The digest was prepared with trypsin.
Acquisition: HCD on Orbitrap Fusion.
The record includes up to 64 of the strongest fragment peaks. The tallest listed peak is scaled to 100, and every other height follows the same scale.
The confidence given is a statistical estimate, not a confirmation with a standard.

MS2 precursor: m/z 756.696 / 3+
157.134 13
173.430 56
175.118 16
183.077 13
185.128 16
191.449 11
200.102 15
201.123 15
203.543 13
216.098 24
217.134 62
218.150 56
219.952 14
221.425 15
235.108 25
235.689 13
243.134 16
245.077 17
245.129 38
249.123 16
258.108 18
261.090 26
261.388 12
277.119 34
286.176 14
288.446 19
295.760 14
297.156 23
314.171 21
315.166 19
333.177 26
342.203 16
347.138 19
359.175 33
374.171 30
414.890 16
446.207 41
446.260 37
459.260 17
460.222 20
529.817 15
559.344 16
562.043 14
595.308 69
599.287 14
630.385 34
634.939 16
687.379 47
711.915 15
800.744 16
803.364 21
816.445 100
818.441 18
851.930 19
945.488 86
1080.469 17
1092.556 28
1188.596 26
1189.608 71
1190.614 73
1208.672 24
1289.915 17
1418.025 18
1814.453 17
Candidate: VSQMIEDFEPFEGEALLDAK
Estimated confidence: near certain
PTMs: none
Elemental formula: C101H154N22O35S
Calculated monoisotopic mass: 2267.0668 Da
Matched intensity: 49%
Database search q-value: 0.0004
Neutral mass: 2267.066 Da
Ions assigned: 201.123 -> y2-NH3, 218.150 -> y2, 258.108 -> GEA internal, 297.156 -> b3-H2O, 314.171 -> EAL internal, 315.166 -> b3, 333.177 -> y3, 342.203 -> LLD internal, 347.138 -> SQM internal, 374.171 -> MIE internal, 446.207 -> b4, 446.260 -> y4, 460.222 -> SQMI internal, 559.344 -> y5, 595.308 -> y11(2+), 630.385 -> y6, 803.364 -> b7, 816.445 -> y8, 945.488 -> y9, 1092.556 -> y10, 1189.608 -> y11, 1190.614 -> y11 iso1